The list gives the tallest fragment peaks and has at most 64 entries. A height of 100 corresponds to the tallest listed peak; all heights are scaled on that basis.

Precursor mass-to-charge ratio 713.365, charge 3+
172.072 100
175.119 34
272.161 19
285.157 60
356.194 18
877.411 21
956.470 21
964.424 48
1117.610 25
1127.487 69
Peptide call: NGIAVTVVEKYSETQESGAR [0.90]
Molecular formula: C90H148N26O34
Theoretical neutral mass: 2137.0651 Da
Bonds covered: 7 of 19
Precursor neutral mass: 2137.073 Da
Interpreted peaks: 172.07 b2 | 175.12 y1 | 272.16 internal-AVT | 285.16 b3 | 356.19 b4 | 877.41 y8 | 964.42 y9 | 1127.49 y10

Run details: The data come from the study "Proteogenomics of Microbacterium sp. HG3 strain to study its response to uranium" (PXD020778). The sample originates from Microbacterium sp. The sample: strain: HG3. Protease for the digest: trypsin. Instrument for these spectra: Q Exactive HF.